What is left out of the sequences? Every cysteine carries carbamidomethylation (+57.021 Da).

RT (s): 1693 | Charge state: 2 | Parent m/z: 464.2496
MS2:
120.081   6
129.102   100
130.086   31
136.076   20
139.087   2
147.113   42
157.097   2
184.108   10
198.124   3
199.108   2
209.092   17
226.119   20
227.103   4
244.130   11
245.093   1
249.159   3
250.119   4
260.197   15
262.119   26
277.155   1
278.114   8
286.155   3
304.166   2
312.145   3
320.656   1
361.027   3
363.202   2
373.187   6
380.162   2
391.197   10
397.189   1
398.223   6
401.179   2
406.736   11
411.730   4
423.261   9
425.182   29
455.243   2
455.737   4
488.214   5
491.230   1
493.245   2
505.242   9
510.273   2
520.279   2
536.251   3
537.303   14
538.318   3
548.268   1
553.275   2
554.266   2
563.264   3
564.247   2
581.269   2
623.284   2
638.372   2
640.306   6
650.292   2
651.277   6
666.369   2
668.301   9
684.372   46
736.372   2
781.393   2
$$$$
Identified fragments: 129.102: y1-H2O | 684.372: y5 | 147.113: y1 | 130.086: y1-NH3 | 425.182: int FNY | 262.119: int FN | 226.119: b2-H2O | 136.076: imm Y | 260.197: y2 | 537.303: y4 | 244.130: b2 | 406.736: y6 2+ | 391.197: b3 | 668.301: b5 | 423.261: y3 | 505.242: b4 | 278.114: int NY | 373.187: b3-H2O | 398.223: y6-NH3 2+ | 640.306: a5 | 120.081: imm F | 651.277: b5-NH3 | 488.214: b4-NH3 | 227.103: b2-NH3 | 250.119: int NY-CO | 455.737: precursor-NH3 2+ | 249.159: int YI-CO | 553.275: int KFNY | 455.243: precursor-H2O 2+ | 781.393: b6 | 520.279: y4-NH3 | 363.202: a3 | 650.292: b5-H2O | 277.155: int YI
Candidate: DKFNYIK, near certain
Molecular formula: C44H66N10O12; Matched intensity: 84%; Backbone bonds with an ion: 6 of 6; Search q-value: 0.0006; Protein: Merozoite surface protein MSA180 (PF3D7_1014100, Q8IJQ4); Taxon: Plasmodium falciparum; Measured neutral mass: 926.485 Da

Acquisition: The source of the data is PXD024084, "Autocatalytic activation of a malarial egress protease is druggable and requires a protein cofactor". In terms of species, the sample is from Plasmodium falciparum 3D7. Sample conditions: material: schizonts (in human erythrocytes); extract: anti-HA immunoprecipitate, SDS-PAGE gel band; fraction: gel band J. Proteolysis: trypsin. Spectra were acquired by HCD fragmentation; the instrument was Orbitrap Fusion Lumos.